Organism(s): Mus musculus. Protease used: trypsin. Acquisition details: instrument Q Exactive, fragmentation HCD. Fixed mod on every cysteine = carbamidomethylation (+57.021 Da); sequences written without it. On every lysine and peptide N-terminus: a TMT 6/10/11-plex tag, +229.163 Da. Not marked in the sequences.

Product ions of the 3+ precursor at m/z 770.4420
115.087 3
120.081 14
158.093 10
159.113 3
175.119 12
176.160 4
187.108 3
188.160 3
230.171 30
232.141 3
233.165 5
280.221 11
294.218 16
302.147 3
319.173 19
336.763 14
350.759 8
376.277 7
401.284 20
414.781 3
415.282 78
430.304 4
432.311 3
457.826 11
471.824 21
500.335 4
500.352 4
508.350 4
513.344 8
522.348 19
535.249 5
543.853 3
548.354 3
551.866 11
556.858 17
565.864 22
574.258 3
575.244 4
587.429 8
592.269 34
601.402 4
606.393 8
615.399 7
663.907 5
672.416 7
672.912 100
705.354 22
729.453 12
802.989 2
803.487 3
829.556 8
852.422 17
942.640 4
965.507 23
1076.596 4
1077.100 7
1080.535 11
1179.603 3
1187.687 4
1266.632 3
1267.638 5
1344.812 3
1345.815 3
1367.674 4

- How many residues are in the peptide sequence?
  The peptide has 17 residues.

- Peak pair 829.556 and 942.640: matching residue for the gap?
  Observed 113.084, residue mass 113.084, matched to leucine or isoleucine (L/I).

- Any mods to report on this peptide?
  No, none to report.

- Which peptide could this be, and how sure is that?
  KIEITSVDLFLGSESGR
Estimated confidence: confident, 99%

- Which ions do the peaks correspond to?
  F immonium = 120.081, y1-NH3 = 158.093, internal SV-CO = 159.113, y1 = 175.119, internal SV = 187.108, whole tag = 230.171, y2 = 232.141, b1 2+ = 294.218, y3-NH3 = 302.147, y3 = 319.173, b2 2+ = 350.759, b3 2+ = 415.282, b4 2+ = 471.824, b5-H2O 2+ = 513.344, b5 2+ = 522.348, y5 = 535.249, b6-H2O 2+ = 556.858, b6 2+ = 565.864, y6-H2O = 574.258, y6-NH3 = 575.244, b1 = 587.429, y6 = 592.269, b7-H2O 2+ = 606.393, b7 2+ = 615.399, b8-H2O 2+ = 663.907, b8 2+ = 672.912, y7 = 705.354, b9 2+ = 729.453, b10 2+ = 802.989, b10 2+ isotope = 803.487, b3 = 829.556, y8 = 852.422, b4 = 942.640, y9 = 965.507, y10 = 1080.535, y11 = 1179.603, y12 = 1266.632, b8 = 1344.812, b8 isotope = 1345.815, y13 = 1367.674

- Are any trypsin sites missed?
  1 (after K1).